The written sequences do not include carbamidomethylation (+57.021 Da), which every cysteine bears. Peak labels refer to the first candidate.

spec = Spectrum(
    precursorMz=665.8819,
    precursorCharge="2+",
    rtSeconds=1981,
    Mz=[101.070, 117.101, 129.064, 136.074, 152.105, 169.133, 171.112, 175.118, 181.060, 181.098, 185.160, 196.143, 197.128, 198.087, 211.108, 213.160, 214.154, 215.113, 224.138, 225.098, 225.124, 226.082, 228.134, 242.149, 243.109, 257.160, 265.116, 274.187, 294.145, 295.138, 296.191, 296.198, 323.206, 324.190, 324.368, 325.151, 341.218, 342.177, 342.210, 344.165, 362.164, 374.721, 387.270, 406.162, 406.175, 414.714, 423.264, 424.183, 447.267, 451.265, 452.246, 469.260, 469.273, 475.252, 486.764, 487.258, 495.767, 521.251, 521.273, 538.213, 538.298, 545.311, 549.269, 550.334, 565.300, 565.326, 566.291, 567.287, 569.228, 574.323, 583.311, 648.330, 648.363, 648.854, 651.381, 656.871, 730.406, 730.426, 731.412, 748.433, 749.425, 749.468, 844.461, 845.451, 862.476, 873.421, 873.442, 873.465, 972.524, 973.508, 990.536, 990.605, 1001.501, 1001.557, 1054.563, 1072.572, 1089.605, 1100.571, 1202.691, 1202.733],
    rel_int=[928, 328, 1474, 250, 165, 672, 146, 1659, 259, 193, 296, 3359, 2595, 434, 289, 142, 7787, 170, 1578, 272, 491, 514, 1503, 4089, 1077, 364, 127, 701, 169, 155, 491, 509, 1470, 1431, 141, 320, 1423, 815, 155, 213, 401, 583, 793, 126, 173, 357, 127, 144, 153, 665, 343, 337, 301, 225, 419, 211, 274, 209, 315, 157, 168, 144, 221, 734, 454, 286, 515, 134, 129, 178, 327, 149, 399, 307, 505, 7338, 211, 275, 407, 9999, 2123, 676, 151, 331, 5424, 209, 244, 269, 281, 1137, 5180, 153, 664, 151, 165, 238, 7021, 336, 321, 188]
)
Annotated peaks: 175.118 -> y1 +R, 274.187 -> y2 +V, 387.270 -> y3 +I, 550.334 -> y4 +Y, 651.381 -> y5 +T, 748.433 -> y6 +P, 374.721 -> y6²⁺, 862.476 -> y7 +N, 990.536 -> y8 +Q, 495.767 -> y8²⁺, 1089.605 -> y9 +V, 545.311 -> y9²⁺, 1202.691 -> y10 +I, 242.149 -> b2 +QI, 341.218 -> b3 +V, 469.273 -> b4 +Q, 583.311 -> b5 +N, 257.160 -> y2-NH3, 730.426 -> y6-H2O, 731.412 -> y6-NH3, 844.461 -> y7-H2O, 845.451 -> y7-NH3, 972.524 -> y8-H2O, 973.508 -> y8-NH3, 486.764 -> y8-H2O²⁺, 487.258 -> y8-NH3²⁺, 1072.572 -> y9-NH3, 224.138 -> b2-H2O, 225.124 -> b2-NH3, 323.206 -> b3-H2O, 324.190 -> b3-NH3, 451.265 -> b4-H2O, 452.246 -> b4-NH3, 565.300 -> b5-H2O, 566.291 -> b5-NH3, 101.070 -> a1, 214.154 -> a2, 656.871 -> precursor-H2O²⁺, 213.160 -> int. IV, 215.113 -> int. QN-CO, 228.134 -> int. VQ, 243.109 -> int. QN, 265.116 -> int. TY, 342.177 -> int. VQN, 344.165 -> int. PTY-H2O, 362.164 -> int. PTY, 475.252 -> int. PTYI, 574.323 -> int. PTYIV, 136.074 -> immonium Y, 567.287 -> b5-NH3 M+1, 749.425 -> y6 M+1
Interpretation: QIVQNPTYIVR
Posterior probability: 0.99
Modifications: none | Formula: C60H99N17O17 | Monoisotopic mass: 1329.7405 Da | Precursor error: +6.6 ppm | Explained intensity: 79% | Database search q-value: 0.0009 | Measured neutral mass: 1329.749 Da | Order not shown by the fragments: none

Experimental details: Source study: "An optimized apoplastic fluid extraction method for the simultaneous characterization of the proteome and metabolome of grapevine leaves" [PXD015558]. Sample source (organism): Vitis vinifera. The study optimises a vacuum-infiltration-centrifugation method to extract apoplastic fluid from grapevine leaves for simultaneous proteome and metabolome profiling. Two cultivars, Trincadeira and Regent, were sampled from clonal plants. Proteins were fractionated by 1D gel and digested in-gel. Sample details: material: leaf apoplastic fluid; extract: apoplastic proteins, methanol/ammonium acetate precipitated, in-gel trypsin digest. Proteolysis: trypsin. Instrument: TripleTOF 6600.